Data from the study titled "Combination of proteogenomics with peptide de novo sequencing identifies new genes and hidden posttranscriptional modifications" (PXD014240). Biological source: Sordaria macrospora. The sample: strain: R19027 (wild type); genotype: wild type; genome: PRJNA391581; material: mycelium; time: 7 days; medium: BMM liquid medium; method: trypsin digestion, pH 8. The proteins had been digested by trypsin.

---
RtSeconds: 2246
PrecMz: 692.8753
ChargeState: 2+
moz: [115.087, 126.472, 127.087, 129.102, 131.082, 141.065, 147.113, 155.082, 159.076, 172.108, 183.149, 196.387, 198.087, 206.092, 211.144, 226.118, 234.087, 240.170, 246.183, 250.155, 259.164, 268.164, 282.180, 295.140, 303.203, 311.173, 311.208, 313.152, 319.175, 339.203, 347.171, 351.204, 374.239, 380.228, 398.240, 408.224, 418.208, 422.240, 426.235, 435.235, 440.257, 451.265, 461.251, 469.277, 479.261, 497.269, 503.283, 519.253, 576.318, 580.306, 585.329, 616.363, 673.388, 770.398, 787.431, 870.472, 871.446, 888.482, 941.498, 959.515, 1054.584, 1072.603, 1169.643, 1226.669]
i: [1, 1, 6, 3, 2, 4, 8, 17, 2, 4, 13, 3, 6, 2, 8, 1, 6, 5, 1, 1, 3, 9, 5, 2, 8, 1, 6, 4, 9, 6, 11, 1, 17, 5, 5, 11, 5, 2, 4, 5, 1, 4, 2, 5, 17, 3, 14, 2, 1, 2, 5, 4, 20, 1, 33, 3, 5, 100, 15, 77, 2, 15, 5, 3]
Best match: GTGPLATNGIEAGVK - high, 99%
Modifications: none | Calculated monoisotopic mass: 1383.7358 Da | Mass error: +0.2 ppm | Intensity explained: 85% | From protein: Glucose-methanol-choline oxidoreductase N-terminal domain-containing protein (SMACR_06860, A0A8S8Z9Q7) | Taxon: Sordaria macrospora
Fragment annotation: 127.09 internal GP-CO; 129.10 y1-H2O; 131.08 a2; 141.07 b2-H2O; 147.11 y1; 155.08 internal GP; 159.08 b2; 183.15 internal PL-CO; 198.09 b3-H2O; 211.14 internal PL; 246.18 y2; 268.16 internal GPL; 282.18 internal PLA; 295.14 b4-H2O; 303.20 y3; 313.15 b4; 339.20 internal GPLA; 374.24 y4; 398.24 a5; 408.22 b5-H2O; 426.24 b5; 469.28 a6; 479.26 b6-H2O; 497.27 b6; 503.28 y5; 576.32 y12-H2O²⁺; 580.31 b7-H2O; 585.33 y12²⁺; 616.36 y6; 673.39 y7; 770.40 y8-NH3; 787.43 y8; 870.47 y9-H2O; 871.45 y9-NH3; 888.48 y9; 941.50 y10-H2O; 959.52 y10; 1054.58 y11-H2O; 1072.60 y11; 1169.64 y12; 1226.67 y13